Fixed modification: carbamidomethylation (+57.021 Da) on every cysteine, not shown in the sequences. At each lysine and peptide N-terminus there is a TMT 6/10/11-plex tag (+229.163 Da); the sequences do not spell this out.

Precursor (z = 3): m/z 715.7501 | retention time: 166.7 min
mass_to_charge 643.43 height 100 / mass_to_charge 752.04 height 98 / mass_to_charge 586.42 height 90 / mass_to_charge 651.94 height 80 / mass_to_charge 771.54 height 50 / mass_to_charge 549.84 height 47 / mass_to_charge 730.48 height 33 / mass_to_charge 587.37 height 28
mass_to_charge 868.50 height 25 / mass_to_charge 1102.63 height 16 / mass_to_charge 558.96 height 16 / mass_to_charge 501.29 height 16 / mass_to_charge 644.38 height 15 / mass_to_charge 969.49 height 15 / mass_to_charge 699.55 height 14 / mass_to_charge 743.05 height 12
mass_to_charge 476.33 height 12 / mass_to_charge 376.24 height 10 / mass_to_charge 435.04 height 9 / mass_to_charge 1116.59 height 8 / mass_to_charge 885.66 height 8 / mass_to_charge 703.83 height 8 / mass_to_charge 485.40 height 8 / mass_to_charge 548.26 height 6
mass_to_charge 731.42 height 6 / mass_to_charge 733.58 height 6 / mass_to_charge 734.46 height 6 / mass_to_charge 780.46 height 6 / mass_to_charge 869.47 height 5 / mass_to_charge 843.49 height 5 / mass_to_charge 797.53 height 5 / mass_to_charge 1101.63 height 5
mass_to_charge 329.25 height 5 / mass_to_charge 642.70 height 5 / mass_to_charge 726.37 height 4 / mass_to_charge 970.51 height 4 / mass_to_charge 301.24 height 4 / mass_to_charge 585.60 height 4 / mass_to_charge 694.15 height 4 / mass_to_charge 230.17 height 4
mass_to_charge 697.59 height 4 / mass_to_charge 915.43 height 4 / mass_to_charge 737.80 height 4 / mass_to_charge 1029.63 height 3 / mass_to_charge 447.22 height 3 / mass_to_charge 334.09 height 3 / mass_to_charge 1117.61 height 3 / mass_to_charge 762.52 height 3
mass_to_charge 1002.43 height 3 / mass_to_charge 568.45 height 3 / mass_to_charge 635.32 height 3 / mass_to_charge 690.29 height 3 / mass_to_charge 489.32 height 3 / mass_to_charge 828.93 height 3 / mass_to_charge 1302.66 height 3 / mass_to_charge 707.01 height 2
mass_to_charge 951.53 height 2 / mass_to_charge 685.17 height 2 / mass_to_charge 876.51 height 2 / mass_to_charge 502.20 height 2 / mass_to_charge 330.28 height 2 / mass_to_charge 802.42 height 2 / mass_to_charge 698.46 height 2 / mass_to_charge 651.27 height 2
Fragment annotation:
  643.43 y4
  752.04 b13++
  586.42 y3
  651.94 b11++
  771.54 b14-H2O++
  549.84 b9-H2O++
  730.48 y5
  868.50 b7
  558.96 b9++
  501.29 b3
  644.38 y4 iso1
  969.49 b8
  699.55 b12-H2O++
  743.05 b13-H2O++
  476.33 b8-H2O++
  376.24 y1
  435.04 b7++
  1116.59 b9
  885.66 b16++
  485.40 b8++
  731.42 y5 iso1
  869.47 b7 iso1
  843.49 y6
  797.53 b6
  726.37 b5
  970.51 b8 iso1
  301.24 b1
  1029.63 y8
  1117.61 b9 iso1
  568.45 y3-H2O
  489.32 y2
  828.93 b15++
  1302.66 b11
  951.53 b8-H2O
  876.51 b16-H2O++
  502.20 b3 iso1
Peptide: ASLPQAATFGELSGPLK
Conf.: confident
Elemental formula: C92[13C]8H163N21[15N]2O28
Matched intensity: 83%
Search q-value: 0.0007
Source protein: Genetic suppressor element 1 (GSE1, Q14687)
Location: 691-707
Measured neutral mass: 2144.228 Da
Stretches of unproven order: S2-L3, P4-Q5, G10-E11

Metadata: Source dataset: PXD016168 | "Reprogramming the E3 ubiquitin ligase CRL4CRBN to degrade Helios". Source organism: Homo sapiens. Sample conditions: run type: fraction series; strain: Jurkat; material: cells; health: T-cell acute lymphoblastic leukemia cell line; time: 4 hours; tmt channels: vehicle (DMSO) x3, ALV1 1 µM, ALV2 1 µM; fraction: 6. enzyme=trypsin. Which instrument and fragmentation? Orbitrap Fusion Lumos and CID. Low-resolution MS/MS; allow 0.5 m/z on fragment masses.